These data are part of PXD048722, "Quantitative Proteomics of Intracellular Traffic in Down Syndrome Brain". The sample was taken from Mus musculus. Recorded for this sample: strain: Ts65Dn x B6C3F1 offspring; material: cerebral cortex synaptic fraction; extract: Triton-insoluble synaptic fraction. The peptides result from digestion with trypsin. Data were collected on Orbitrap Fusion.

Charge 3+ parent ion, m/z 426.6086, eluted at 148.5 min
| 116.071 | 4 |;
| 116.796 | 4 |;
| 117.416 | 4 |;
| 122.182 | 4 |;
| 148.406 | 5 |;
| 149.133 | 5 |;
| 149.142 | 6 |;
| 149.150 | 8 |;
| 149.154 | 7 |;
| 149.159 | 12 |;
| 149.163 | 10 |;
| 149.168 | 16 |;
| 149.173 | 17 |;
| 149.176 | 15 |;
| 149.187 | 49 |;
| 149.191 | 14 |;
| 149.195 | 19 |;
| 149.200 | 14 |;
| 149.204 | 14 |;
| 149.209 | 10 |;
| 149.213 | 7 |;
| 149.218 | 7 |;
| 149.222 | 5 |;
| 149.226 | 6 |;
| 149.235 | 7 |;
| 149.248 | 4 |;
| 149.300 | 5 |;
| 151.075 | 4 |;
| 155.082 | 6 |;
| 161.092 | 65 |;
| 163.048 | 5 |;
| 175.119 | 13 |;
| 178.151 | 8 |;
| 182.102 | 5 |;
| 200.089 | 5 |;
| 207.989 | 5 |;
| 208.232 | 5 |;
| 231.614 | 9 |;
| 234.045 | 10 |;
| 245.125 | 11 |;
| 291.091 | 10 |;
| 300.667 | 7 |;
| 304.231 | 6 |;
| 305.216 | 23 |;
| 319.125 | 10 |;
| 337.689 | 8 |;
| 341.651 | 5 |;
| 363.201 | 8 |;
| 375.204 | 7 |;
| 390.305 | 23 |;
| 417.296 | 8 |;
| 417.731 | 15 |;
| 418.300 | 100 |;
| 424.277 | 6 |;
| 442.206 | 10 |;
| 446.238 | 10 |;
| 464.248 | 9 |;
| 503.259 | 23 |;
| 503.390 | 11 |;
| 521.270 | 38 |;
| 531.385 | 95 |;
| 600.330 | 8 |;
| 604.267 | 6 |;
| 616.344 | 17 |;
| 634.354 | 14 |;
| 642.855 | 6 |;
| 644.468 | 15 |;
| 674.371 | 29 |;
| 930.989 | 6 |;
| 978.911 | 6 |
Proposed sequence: (+304.21)-LLIIGTTSR, very strong
Calculated mass: 1276.8039 Da
Error: +0.0 ppm
Share of listed intensity explained: 43%
Cleavages seen: 7 of 8
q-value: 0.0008
Source protein: Vesicle-fusing ATPase (Nsf, P46460)
Position in protein: 640-648
Taxon: Mus musculus
Peaks accounted for: [(175.119, "y1"), (182.102, "y3^2"), (245.125, "y2-NH3"), (305.216, "tag ion"), (363.201, "y3"), (390.305, "a1"), (418.300, "b1"), (446.238, "y4-H2O"), (464.248, "y4"), (503.259, "y5-H2O"), (503.390, "a2"), (521.270, "y5"), (531.385, "b2"), (616.344, "y6-H2O"), (634.354, "y6"), (644.468, "b3")]